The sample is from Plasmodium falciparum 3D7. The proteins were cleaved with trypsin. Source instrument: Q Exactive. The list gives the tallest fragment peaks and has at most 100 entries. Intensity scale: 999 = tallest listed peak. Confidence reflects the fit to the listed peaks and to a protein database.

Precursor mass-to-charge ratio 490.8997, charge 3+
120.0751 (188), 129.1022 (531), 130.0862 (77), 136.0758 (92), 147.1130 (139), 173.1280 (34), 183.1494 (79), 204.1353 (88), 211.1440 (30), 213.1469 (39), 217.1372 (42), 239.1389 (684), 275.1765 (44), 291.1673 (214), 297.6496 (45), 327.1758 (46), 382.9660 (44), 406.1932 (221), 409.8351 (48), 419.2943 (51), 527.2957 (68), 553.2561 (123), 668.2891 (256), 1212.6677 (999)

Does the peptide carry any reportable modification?
Yes, deamidation on N10.

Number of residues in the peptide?
The peptide is 13 residues long.

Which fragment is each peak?
mz,ion
147.1130,y1
291.1673,y3
406.1932,y4
553.2561,y5
668.2891,y6
527.2957,b5
129.1022,y1-18
130.0862,y1-17

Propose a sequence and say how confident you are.
KIGNNEFDFN[Deamidated]GSK
Conf.: 99%